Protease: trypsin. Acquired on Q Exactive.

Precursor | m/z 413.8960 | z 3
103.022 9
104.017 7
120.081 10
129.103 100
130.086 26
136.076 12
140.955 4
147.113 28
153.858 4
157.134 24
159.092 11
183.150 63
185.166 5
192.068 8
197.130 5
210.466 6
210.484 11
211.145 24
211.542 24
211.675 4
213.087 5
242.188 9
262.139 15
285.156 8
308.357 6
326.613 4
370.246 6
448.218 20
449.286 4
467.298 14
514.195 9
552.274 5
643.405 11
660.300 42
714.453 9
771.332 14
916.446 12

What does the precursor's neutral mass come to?
A neutral mass of 1238.666 Da follows from (m/z − 1.00728) × 3.

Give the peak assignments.
147.113 -> y1, 262.139 -> y2, 448.218 -> y3, 660.300 -> y5, 916.446 -> y7, 211.145 -> b2, 129.103 -> y1-H2O, 130.086 -> y1-NH3, 771.332 -> y6-NH3, 183.150 -> a2, 213.087 -> int(PD), 242.188 -> int(LK), 370.246 -> int(LKQ), 467.298 -> int(PLKQ), 514.195 -> int(PDWD), 159.092 -> W immonium

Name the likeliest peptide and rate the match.
IPLKQPDWDK (confidence 99%)

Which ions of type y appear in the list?
y1, y2, y3, y5 and y7.

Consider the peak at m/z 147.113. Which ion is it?
The ion y1 gives the peak at m/z 147.113; it corresponds to the last residue (K), charge 1+.

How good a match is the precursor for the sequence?
Referenced to the computed m/z of 413.8959, the error is +0.2 ppm.

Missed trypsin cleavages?
The chain stayed uncut after K4, which makes 1.